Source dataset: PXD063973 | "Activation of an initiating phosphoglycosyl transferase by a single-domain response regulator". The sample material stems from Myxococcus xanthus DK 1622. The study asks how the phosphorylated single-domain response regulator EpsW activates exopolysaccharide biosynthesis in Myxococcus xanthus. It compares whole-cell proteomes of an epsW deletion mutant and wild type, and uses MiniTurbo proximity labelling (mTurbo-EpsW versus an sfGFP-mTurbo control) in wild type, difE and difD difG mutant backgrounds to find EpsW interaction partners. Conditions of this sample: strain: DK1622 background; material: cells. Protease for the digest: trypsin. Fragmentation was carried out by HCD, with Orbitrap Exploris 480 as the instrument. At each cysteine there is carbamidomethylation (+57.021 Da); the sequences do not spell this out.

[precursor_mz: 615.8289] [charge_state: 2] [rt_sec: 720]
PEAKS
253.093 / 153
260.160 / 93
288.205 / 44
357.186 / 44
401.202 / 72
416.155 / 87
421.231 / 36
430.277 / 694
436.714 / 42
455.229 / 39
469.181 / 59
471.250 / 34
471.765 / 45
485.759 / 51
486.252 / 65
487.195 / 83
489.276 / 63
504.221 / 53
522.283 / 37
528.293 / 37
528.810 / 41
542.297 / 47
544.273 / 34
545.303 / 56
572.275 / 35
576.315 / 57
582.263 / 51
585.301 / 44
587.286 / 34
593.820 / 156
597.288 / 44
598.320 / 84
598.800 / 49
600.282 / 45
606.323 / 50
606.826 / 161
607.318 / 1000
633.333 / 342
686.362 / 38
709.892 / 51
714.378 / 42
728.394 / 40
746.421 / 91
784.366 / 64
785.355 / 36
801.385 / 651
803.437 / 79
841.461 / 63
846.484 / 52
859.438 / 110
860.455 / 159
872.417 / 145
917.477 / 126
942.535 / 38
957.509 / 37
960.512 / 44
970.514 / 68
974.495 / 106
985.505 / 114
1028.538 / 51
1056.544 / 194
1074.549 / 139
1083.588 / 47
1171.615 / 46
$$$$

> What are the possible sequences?
RNNTTVDALAR (confidence 99%)

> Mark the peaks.
y4 = 430.277 | y5 +D = 545.303 | y9 = 960.512 | y10 +N = 1074.549 | b5 = 587.286 | b6 +V = 686.362 | b7 +D = 801.385 | b7++ = 401.202 | b8 +A = 872.417 | b8++ = 436.714 | b9 +L = 985.505 | b10 +A = 1056.544 | y7-NH3 = 728.394 | b7-NH3 = 784.366 | a9 = 957.509 | precursor-H2O++ = 606.826 | precursor-NH3++ = 607.318

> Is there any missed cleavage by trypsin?
The enzyme failed to cut after R1, giving a count of 1.